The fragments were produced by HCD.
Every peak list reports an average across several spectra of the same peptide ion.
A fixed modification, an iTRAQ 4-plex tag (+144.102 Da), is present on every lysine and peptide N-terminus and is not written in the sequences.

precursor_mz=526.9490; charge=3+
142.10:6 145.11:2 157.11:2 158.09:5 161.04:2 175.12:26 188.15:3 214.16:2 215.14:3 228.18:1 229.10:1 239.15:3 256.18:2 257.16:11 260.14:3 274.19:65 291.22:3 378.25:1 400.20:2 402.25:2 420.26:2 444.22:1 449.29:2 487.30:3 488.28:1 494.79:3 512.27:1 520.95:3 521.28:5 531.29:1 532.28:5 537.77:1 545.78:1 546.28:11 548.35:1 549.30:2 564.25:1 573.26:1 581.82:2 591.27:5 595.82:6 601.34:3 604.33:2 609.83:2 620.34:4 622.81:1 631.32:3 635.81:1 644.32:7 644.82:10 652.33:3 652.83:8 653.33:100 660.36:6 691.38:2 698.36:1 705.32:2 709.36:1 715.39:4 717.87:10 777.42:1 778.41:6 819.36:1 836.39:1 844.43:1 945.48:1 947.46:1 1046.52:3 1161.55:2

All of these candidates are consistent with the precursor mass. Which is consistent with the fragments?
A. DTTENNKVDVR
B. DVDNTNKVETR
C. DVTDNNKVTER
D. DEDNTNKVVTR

Final answer: A, DTTENNKVDVR. Count of matched b and y ions: 13 for A, 4 for B, 3 for C and 5 for D.

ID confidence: 99%
Ion assignments: 653.33 b9 2+, 274.19 y2, 175.12 y1, 257.16 y2-NH3, 546.28 b7 2+, 644.82 b9-NH3 2+, 644.32 b9-H2O 2+, 660.36 y10 2+, 595.82 b8 2+, 158.09 y1-NH3, 591.27 b4, 521.28 parent-NH3 3+, 487.30 internal KVD, 260.14 b1, 520.95 parent-H2O 3+, 601.34 internal NKVD, 494.79 y7 2+, 609.83 y9 2+, 157.11 y1-H2O, 705.32 b5, 145.11 cleaved tag, 256.18 y2-H2O, 537.77 b7-NH3 2+, 444.22 b3-H2O, 819.36 b6, 573.26 b4-H2O, 488.28 y4